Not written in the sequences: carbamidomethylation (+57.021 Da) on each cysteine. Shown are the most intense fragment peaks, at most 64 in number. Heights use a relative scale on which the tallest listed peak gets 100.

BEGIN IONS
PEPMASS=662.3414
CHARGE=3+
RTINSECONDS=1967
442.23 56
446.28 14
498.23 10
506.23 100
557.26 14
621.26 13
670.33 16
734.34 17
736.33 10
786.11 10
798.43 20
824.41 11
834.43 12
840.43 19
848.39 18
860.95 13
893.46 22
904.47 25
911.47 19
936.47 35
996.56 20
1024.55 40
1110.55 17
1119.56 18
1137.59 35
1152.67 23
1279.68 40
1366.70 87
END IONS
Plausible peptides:
* ISSGITSHGLALNIDPDM(+15.99)K 0.90
Precursor error: +4.4 ppm
Protein match: Octanoyltransferase LIP2, mitochondrial (LIP2, Q9SXP7)
Residues: 152-170
Protein's organism: Arabidopsis thaliana
Annotation:
mz,ion
442.23,y4-64
506.23,y4
557.26,y5-64
621.26,y5
734.34,y6
840.43,b9
848.39,y7
904.47,y18-64^2
936.47,y18^2
1024.55,b11

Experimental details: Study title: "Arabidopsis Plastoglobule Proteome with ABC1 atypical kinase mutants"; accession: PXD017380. Taxon: Arabidopsis thaliana. Recorded for this sample: strain: Col-0; time: 2.5 weeks growth; medium: soil, 16 hour photoperiod. Protease: trypsin. Recorded on Q Exactive.